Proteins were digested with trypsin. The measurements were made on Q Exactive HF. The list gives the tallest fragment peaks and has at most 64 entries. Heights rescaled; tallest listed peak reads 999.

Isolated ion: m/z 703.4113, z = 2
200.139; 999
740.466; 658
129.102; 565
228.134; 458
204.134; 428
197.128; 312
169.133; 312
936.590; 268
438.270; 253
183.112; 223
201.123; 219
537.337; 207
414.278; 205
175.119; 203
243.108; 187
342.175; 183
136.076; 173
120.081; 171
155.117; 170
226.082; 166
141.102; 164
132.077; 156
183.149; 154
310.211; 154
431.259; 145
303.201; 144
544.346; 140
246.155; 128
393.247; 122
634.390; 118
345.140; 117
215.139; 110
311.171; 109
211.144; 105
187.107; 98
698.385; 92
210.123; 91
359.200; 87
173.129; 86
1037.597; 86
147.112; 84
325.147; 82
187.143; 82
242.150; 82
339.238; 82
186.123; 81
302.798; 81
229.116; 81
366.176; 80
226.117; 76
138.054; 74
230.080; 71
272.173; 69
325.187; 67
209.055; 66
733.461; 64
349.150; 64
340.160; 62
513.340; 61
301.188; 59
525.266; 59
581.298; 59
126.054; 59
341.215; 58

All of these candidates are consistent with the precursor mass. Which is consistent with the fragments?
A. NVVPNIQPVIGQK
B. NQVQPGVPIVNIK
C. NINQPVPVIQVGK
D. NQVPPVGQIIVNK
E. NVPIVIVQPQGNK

C

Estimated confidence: 99%
Peak identities: 129.102 is y(1)-H2O, 147.112 is y(1), 186.123 is y(2)-H2O, 187.107 is y(2)-NH3, 200.139 is a(2), 204.134 is y(2), 210.123 is b(2)-H2O, 228.134 is b(2), 303.201 is y(3), 310.211 is internal PVI, 325.147 is b(3)-NH3, 325.187 is internal QPV, 340.160 is internal NQP, 341.215 is internal VIQ, 342.175 is b(3), 393.247 is internal PVPV, 431.259 is y(4), 438.270 is internal PVIQ, 537.337 is internal PVIQV, 544.346 is y(5), 634.390 is internal PVPVIQ, 740.466 is y(7), 936.590 is y(9)